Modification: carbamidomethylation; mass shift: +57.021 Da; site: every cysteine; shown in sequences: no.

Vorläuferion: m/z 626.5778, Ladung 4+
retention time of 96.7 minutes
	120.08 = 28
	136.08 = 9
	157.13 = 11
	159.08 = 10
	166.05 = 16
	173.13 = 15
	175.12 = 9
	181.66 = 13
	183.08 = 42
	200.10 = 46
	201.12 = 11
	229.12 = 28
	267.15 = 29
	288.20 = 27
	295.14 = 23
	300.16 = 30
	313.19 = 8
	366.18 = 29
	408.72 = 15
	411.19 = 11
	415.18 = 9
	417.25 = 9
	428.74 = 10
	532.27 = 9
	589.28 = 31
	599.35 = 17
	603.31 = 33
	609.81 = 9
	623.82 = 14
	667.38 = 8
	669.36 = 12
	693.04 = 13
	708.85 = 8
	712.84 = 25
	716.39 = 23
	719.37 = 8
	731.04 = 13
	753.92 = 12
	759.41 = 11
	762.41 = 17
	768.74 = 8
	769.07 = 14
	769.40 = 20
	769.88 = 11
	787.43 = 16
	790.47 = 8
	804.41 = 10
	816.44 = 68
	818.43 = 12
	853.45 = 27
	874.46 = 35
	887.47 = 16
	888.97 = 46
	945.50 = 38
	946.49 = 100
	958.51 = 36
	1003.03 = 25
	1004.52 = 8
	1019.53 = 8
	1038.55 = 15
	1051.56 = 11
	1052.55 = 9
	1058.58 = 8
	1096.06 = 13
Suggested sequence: AQLDALDAAERPGHLASAIADEIR
Estimated probability: 99%
Modified residues: none | Calculated monoisotopic mass: 2502.2827 Da | Bond coverage: 17 of 23 | Protein match: Phenolphthiocerol/phthiocerol polyketide synthase subunit C (ppsC, P96202) | Taxon: Mycobacterium tuberculosis | Observed mass: 2502.282 Da | Residues the ladder does not order: A1-Q2, A9-H14
Peak labels: 159.08 AS internal; 175.12 y1; 183.08 b2-NH3; 200.10 b2; 201.12 LD-CO internal; 229.12 LD internal; 288.20 y2; 300.16 LDA internal; 313.19 b3; 411.19 b4-NH3; 415.18 DALD internal; 417.25 y3; 532.27 y4; 603.31 y5; 716.39 y6; 731.04 y21+++; 768.74 y22+++; 769.07 y22+++ M+1; 787.43 y7; 853.45 y16++; 874.46 y8; 888.97 y17++; 945.50 y9; 946.49 y18++; 1003.03 y19++; 1038.55 y20++; 1058.58 y10; 1096.06 y21++
Probably mixed in: FFAAPGSWTLR/2 at m/z 626.83, with 295.14 b2; 366.18 b3; 816.44 y7; 887.47 y8; 958.51 y9

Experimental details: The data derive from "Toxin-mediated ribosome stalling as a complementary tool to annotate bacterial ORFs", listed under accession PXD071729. Taxonomy: Mycobacterium tuberculosis H37Rv. The study uses induction of the ribosome-stalling toxin VapC4 in Mycobacterium tuberculosis to find newly synthesized proteins and help annotate open reading frames. A vapC4 expression plasmid was induced (or not) with anhydrotetracycline in a parental strain and a vapBC4 deletion strain, and nascent proteins were labelled and enriched. For digestion, trypsin was used. Spectra were acquired on Orbitrap Eclipse.